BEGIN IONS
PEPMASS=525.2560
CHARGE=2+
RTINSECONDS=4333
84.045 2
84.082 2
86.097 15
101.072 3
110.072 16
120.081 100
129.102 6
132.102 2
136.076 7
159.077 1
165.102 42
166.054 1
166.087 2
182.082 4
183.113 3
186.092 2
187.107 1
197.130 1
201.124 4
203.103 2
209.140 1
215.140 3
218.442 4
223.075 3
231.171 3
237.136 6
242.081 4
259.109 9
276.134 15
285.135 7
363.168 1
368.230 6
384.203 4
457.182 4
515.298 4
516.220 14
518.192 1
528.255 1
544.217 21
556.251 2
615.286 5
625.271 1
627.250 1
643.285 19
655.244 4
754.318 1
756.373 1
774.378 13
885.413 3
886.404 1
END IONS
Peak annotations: 132.102 y(1) +I, 231.171 y(2) +V, 368.230 y(3) +H, 515.298 y(4) +F, 774.378 y(7) +SGD, 276.134 b(2) +FQ, 363.168 b(3) +S, 756.373 y(7)-H2O, 885.413 y(8)-NH3, 259.109 b(2)-NH3, 518.192 b(5)-NH3, 209.140 internal HV-CO, 237.136 internal HV, 285.135 internal FH, 384.203 internal FHV, 457.182 internal GDFH, 84.045 Q-NH3 immonium, 86.097 L/I immonium, 101.072 Q immonium, 110.072 H immonium, 120.081 F immonium
Rank 1: FQSGDFHVI
Chance of being right: 99%
Modifications: none
Chemical formula: C49H68N12O14
Calculated monoisotopic mass: 1048.4978 Da
Mass error: -0.3 ppm
Bond coverage: 6 of 8
Protein: Exportin-2 (CSE1L, P55060)
Protein positions: 138-146
Protein's organism: Homo sapiens
Order not fixed by the main ion series: F1-Q2, G4-D5

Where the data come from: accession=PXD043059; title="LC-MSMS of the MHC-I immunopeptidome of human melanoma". Taxonomy: Homo sapiens. Conditions of this sample: extract: MHC class I immunoprecipitated peptides. Proteolytic digestion was not part of the sample preparation. The peptides were measured on orbitrap.